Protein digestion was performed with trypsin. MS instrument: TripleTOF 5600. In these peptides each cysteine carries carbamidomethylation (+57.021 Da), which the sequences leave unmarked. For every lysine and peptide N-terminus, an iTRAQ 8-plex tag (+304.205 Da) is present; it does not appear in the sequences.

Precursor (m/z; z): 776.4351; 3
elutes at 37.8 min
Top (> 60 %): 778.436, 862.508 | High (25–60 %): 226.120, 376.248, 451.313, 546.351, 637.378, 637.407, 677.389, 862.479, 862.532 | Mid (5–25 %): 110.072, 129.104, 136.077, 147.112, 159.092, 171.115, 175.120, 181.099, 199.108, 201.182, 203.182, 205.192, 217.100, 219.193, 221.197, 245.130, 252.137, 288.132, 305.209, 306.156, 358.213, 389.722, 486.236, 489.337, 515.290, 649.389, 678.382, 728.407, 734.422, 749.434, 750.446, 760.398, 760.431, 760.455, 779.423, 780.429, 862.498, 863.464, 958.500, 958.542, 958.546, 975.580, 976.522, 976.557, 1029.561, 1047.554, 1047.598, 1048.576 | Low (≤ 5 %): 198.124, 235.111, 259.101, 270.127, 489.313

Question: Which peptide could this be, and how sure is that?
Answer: ALGMTPTAFSALPQWK
Est. probability: 0.99

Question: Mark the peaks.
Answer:
- 451.313: y1
- 637.407: y2
- 862.508: y4
- 975.580: y5
- 976.522: y15^2+
- 376.248: b1
- 489.337: b2
- 546.351: b3
- 677.389: b4
- 778.436: b5
- 976.557: b7
- 1047.598: b8
- 958.546: y5-17
- 760.431: b5-18
- 958.542: b7-18
- 1029.561: b8-18
- 750.446: a5
- 198.124: internal PQ-28
- 199.108: internal TP
- 226.120: internal PQ
- 159.092: immonium W
- 305.209: intact tag

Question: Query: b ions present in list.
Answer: b1, b2, b3, b4, b5, b7 and b8.